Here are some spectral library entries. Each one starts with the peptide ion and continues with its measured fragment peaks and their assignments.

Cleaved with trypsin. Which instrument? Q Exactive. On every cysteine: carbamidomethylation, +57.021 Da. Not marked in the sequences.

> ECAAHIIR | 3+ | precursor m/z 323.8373
102.056 93 a1
110.072 659 H immonium
112.088 36 R-NH3 immonium
113.071 33
115.087 114
116.017 55
116.071 32
120.081 30
129.066 482
129.103 106
130.087 129
133.043 74 C(cam) immonium
136.076 42
138.066 35
147.113 147
158.093 51 y1-NH3
159.059 34
166.062 35
173.129 19
175.120 307 y1
178.134 20
181.061 28
185.104 27
185.165 23
187.054 43
192.077 73
197.129 35
199.181 61 internal II-CO
204.081 91 internal CA-CO
209.104 158 internal AH
223.156 138 internal HI-CO
226.119 40
227.049 31
227.175 28 internal II
232.076 28 internal CA
239.151 247
244.076 84
246.182 38
251.151 75 internal HI
254.162 106
256.178 60
262.130 38
271.176 72 y2-NH3
272.070 48 b2-H2O
280.142 68 internal AAH
288.204 267 y2
322.188 49 internal AHI
343.108 17 b3-H2O
346.223 17
361.210 80
370.258 28
384.259 21 y3-NH3
395.151 20
401.288 651 y3
423.145 26
481.289 40
498.314 17
538.348 999 y4
581.341 24
609.385 321 y5
645.383 49
680.417 139 y6
707.350 23
823.426 27 y7-NH3
Confidence: 99%

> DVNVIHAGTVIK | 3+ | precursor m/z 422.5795
110.070 384 H immonium
112.122 31
120.081 573
127.087 202
129.102 262 y1-H2O
130.087 288 y1-NH3
136.076 115
139.202 16
141.102 95
142.086 206
143.118 26
147.113 304 y1
156.077 25
159.077 18 internal GT
165.103 24
166.061 34
169.098 146
169.133 16
175.119 24
177.102 101
181.108 19 internal HA-CO
185.164 18
186.124 421 internal VN-CO
187.108 999 a2
197.092 21 b2-H2O
199.180 64
201.124 40 internal TV
209.103 62 internal HA
214.119 165 internal VN
215.103 31 b2
240.134 21 internal GTV-H2O
251.150 61 internal IH
258.144 19 internal GTV
260.197 144 y2
282.106 18
283.419 19
322.188 21 internal IHA
329.184 17 internal AGTV
330.246 30
348.162 21
350.216 21 internal VIH
448.230 42
448.492 20
466.239 89
489.265 27
517.335 44 y5
535.299 35
551.333 26
561.313 21
579.324 34
588.373 217 y6
617.327 23
697.318 43
725.428 381 y7
774.419 33
838.508 59 y8
1096.747 31
1159.632 62
1227.661 33
Confidence: 99%

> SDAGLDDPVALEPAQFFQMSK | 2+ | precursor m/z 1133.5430
101.072 140 Q immonium
120.081 85 F immonium
120.625 51
129.103 65 y1-H2O
133.012 54
136.076 95
143.118 145
147.113 114 y1
153.342 49
158.773 45
159.076 68
167.083 61
169.097 88
169.134 275
171.113 102
175.119 56
185.129 49
187.071 74
187.108 48
197.129 258
197.848 56
203.067 127 b2
227.102 59
234.146 92 y2
244.093 59 internal DAG
268.166 288 internal PVA
271.130 90
274.103 96 b3
276.135 130
285.117 55
286.140 74 internal GLD
297.157 542 internal PAQ
313.115 68 b4-H2O
313.308 55
331.126 275 b4
332.125 19
357.175 83 internal DAGL
365.187 72 y3
395.167 64
401.164 91
408.187 71
416.214 217
426.197 77 b5-H2O
444.045 228
444.223 94 internal PAQF
466.236 64
472.202 116
493.247 143 y4
494.235 80
555.258 116
640.312 411 y5
719.342 208
741.794 66
787.381 125 y6
915.443 86 y7
1083.536 999 y9
1263.608 80
1325.685 105
1360.498 99
1397.687 141
2139.688 101
Confidence: 99%

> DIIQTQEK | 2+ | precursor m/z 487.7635
101.071 104 Q immonium
102.056 85 E immonium
104.054 21
110.072 66
117.066 21
129.067 65
129.103 295 y1-H2O
130.087 184 y1-NH3
131.118 46
136.076 98
141.103 83
147.113 156 y1
155.081 23
156.102 78
169.098 34
173.129 33
175.119 55
180.077 50
183.113 108
185.129 30
187.107 21
187.144 39
196.145 24
197.130 74
201.124 999 a2
203.103 119
213.088 21
225.123 22
229.119 91 b2
231.098 105
239.155 104
240.099 28 internal QE-H2O
240.134 18
242.150 73 internal IQ
244.129 15 y4-H2O 2+
258.110 27 internal QE
258.146 93 y2-H2O
262.140 55
275.172 16
276.157 52 y2
309.120 19
317.176 39
323.136 22
359.158 23 internal TQE
372.226 126
386.205 28 y3-H2O
387.188 64 y3-NH3
404.216 22 y3
420.151 25
423.199 59
428.170 15
438.163 23
443.266 20
444.020 19
451.232 48
459.219 115
505.263 147 y4
583.217 17
597.294 15
598.287 18
615.311 39 y5-H2O
616.300 142 y5-NH3
633.326 110 y5
746.402 137 y6
Confidence: 99%